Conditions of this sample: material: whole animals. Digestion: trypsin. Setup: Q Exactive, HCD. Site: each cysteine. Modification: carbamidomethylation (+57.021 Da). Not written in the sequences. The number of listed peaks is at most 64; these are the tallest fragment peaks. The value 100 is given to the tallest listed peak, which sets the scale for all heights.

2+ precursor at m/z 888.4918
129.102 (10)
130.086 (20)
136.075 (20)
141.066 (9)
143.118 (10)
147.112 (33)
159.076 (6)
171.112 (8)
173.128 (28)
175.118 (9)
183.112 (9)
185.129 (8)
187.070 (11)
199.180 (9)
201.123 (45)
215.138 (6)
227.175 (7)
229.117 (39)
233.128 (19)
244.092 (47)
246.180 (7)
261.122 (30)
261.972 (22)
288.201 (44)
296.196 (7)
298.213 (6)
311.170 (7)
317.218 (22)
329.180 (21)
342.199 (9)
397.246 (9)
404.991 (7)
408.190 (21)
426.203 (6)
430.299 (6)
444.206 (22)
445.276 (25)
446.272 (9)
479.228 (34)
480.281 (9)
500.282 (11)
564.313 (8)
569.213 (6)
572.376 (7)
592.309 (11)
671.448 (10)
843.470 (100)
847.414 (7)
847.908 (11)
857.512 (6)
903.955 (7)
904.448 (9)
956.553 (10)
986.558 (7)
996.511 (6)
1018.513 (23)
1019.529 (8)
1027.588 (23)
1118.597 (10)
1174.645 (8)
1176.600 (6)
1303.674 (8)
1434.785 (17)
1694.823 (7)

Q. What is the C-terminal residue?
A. Arginine, R.

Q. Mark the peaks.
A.
m/z 175.118: y1
m/z 288.201: y2
m/z 500.282: y4
m/z 843.470: y7
m/z 956.553: y8
m/z 1027.588: y9
m/z 1174.645: y10
m/z 1434.785: y12
m/z 229.117: b2
m/z 342.199: b3
m/z 201.123: a2
m/z 408.190: PYF internal
m/z 479.228: PYFA internal
m/z 592.309: PYFAL internal
m/z 136.075: immonium Y

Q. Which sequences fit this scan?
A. DLLPYFALPFVPDLR
Confidence: secure
Probable second peptide in the scan: GEGLDDAMEWLINALK/2 at m/z 887.94, with y1 147.112, b2 187.070, b3 244.092, y4 445.276, y8 986.558, y11 1303.674